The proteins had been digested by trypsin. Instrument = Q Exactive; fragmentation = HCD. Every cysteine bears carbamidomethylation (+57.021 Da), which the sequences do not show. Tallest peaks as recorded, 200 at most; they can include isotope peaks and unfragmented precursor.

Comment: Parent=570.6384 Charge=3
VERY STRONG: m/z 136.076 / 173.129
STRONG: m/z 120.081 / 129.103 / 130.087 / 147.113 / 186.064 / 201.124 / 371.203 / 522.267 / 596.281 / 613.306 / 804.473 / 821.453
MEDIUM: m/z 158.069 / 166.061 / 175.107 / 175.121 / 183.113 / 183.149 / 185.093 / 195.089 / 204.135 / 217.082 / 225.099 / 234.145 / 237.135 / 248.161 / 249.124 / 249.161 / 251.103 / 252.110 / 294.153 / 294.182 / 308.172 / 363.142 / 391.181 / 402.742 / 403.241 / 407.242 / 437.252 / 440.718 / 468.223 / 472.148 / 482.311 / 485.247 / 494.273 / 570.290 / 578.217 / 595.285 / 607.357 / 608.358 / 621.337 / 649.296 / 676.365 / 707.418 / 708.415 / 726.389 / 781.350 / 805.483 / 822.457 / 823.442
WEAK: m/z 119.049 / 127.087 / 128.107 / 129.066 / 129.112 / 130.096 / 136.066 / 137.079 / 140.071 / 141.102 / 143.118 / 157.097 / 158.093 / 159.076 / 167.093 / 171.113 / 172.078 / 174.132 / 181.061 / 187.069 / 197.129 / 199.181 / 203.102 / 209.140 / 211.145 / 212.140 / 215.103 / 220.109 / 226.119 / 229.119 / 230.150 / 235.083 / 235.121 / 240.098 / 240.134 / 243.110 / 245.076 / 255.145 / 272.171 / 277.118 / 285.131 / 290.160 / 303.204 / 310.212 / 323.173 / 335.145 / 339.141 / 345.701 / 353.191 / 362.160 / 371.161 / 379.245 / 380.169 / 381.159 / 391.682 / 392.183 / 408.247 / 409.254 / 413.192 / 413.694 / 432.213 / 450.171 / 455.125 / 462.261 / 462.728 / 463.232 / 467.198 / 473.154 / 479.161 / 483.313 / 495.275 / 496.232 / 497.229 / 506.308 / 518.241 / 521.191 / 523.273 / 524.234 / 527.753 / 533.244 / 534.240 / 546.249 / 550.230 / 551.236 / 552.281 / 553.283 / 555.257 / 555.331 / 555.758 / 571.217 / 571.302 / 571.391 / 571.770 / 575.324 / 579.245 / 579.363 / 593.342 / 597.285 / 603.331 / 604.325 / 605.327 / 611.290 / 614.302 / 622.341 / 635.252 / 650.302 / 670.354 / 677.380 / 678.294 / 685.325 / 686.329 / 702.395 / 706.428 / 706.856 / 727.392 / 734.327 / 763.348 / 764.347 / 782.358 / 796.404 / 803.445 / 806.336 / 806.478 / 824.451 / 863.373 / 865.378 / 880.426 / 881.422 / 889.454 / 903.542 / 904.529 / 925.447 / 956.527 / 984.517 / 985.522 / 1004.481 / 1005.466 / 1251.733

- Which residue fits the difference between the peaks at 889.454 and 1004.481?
  The observed gap, 115.027, agrees with the residue mass of aspartate (D), 115.027.

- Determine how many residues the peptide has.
  Its length is 15 residues.

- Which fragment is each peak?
  129.103 y1-H2O | 130.087 y1-NH3 | 136.076 imm Y | 137.079 imm Y iso1 | 147.113 y1 | 173.129 a2 | 174.132 a2 iso1 | 183.113 b2-H2O | 201.124 b2 | 234.145 y2 | 308.172 int(HGL) | 339.141 int(NHS) | 353.191 y3-H2O | 371.203 y3 | 380.169 int(QNH) | 392.183 int(DYI) | 407.242 int(VHGL) | 408.247 int(VHGL) iso1 | 409.254 a4 | 437.252 b4 | 467.198 int(QNHS) | 468.223 y4-NH3 | 485.247 y4 | 494.273 b5 | 495.275 b5 iso1 | 552.281 y9++ | 579.363 a6 | 596.281 y5-NH3 | 597.285 y5-NH3 iso1 | 604.325 b11-H2O++ | 607.357 b6 | 608.358 b6 iso1 | 613.306 y5 | 670.354 b12++ | 706.428 b7 | 726.389 y6 | 727.392 y6 iso1 | 803.445 b8-H2O | 821.453 b8 | 822.457 b8 iso1 | 889.454 y7 | 956.527 a9 | 984.517 b9 | 985.522 b9 iso1 | 1004.481 y8

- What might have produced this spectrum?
  * TVVHGLVDYIQNHSK (prob. 99%)

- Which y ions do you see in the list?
  y1, y2, y3, y4, y5, y6, y7, y8 and y9.

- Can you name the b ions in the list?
  b2, b4, b5, b6, b7, b8, b9 and b12.

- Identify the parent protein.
  Roquin-1 (RC3H1, Q5TC82), residues 386 to 400.

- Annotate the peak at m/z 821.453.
  The peak at m/z 821.453 is the ion b8, which here means the first 8 residues (TVVHGLVD), charge 1+.